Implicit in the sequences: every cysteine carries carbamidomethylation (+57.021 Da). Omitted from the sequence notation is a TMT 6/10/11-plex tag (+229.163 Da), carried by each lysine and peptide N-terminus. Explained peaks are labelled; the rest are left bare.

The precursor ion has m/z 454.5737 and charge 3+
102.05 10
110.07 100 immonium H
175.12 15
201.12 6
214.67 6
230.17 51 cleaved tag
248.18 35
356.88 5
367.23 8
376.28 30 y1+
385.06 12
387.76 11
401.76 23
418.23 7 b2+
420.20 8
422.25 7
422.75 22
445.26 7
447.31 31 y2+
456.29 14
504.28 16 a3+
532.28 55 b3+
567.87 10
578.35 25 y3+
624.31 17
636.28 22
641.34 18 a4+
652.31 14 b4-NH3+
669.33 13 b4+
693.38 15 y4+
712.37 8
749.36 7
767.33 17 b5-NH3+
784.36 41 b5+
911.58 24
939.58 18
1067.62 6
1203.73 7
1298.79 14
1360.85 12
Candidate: MGNHDMAK (prob. 99%)
PTMs: only the fixed ones | Elemental formula: C51[13C]8H98N14[15N]2O16S2 | Monoisotopic mass: 1360.6997 Da | Cleavages seen: 6 of 7 | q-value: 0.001 | Protein match: Integrator complex subunit 7 (INTS7, Q9NVH2)

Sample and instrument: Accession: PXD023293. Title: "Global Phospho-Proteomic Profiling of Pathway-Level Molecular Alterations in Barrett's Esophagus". Taxon: Homo sapiens. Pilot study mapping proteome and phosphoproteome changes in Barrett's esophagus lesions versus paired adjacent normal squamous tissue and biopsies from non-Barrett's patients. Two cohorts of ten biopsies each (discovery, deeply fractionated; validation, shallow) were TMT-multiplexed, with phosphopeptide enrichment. Sample details: material: esophageal biopsy; multiplexed: Barrett's esophagus, paired adjacent normal and non-Barrett's control biopsies. The digest was prepared with trypsin. Tandem mass spectra were obtained on Q Exactive HF-X. The peak lists were processed by MaxQuant, which moves fragments of known charge to their 1+ m/z.